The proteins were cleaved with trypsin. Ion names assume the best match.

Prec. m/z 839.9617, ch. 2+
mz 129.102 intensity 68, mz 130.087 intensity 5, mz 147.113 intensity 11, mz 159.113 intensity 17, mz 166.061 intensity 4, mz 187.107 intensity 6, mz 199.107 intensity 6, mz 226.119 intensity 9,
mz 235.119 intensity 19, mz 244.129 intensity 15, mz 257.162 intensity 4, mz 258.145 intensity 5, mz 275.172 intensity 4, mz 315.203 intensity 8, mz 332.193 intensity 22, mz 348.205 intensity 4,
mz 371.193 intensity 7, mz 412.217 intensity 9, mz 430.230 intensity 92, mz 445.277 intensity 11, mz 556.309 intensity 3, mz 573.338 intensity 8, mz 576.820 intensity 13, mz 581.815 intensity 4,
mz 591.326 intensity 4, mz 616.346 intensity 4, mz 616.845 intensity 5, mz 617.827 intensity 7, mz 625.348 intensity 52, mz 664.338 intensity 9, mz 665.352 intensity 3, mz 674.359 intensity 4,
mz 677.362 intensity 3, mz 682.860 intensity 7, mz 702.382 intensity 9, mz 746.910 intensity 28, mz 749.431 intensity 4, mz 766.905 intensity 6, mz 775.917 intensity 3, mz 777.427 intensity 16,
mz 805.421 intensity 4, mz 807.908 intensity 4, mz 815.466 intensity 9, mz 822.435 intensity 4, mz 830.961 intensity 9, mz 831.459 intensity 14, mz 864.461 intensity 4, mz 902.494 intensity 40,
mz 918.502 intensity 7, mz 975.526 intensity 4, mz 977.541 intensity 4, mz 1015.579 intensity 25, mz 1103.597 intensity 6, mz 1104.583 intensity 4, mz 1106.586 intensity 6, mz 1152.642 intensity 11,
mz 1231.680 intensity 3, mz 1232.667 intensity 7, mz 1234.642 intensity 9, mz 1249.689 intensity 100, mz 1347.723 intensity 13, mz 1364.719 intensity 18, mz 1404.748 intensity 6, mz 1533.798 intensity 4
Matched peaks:
- y(1)+ +K, 147.113
- y(2)+ +Q, 275.172
- y(3)+ +G, 332.193
- y(4)+ +L, 445.277
- y(5)+ +Q, 573.338
- y(6)+ +E, 702.382
- y(7)+ +L, 815.466
- y(8)+ +S, 902.494
- y(9)+ +L, 1015.579
- y(10)+ +H, 1152.642
- y(10)++, 576.820
- y(11)+ +P, 1249.689
- y(11)++, 625.348
- y(12)+ +D, 1364.719
- y(12)++, 682.860
- y(13)++ +K, 746.910
- b(2)+ +SV, 187.107
- b(3)+ +K, 315.203
- b(4)+ +D, 430.230
- b(6)+ +PH, 664.338
- b(7)+ +L, 777.427
- b(8)+ +S, 864.461
- b(9)+ +L, 977.541
- b(10)+ +E, 1106.586
- b(11)+ +Q, 1234.642
- b(11)++, 617.827
- b(12)+ +L, 1347.723
- b(12)++, 674.359
- b(13)+ +G, 1404.748
- b(14)++ +Q, 766.905
- y(1)-H2O+, 129.102
- y(1)-NH3+, 130.087
- y(2)-H2O+, 257.162
- y(2)-NH3+, 258.145
- y(5)-NH3+, 556.309
- y(11)-H2O+, 1231.680
- y(11)-NH3+, 1232.667
- y(11)-H2O++, 616.346
- b(4)-H2O+, 412.217
- a(2)+, 159.113
- a(7)+, 749.431
- precursor-H2O++, 830.961
- internal-PH, 235.119
- internal-KD, 244.129
- internal-PHL, 348.205
- internal-LEQ, 371.193
- internal-PHLSLE, 677.362
- y(11)-H2O++ isotope, 616.845
- precursor-H2O++ isotope, 831.459
Peptide: SVKDPHLSLEQLGQK (confidence 99%)
Modified residues: none; Share of listed intensity explained: 92%; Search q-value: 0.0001; From protein: Mucin-2 (MUC2, Q02817); Residues: 1340-1354; Taxon: Homo sapiens; Measured neutral mass: 1677.909 Da; Residues whose order the peaks leave open: S1-V2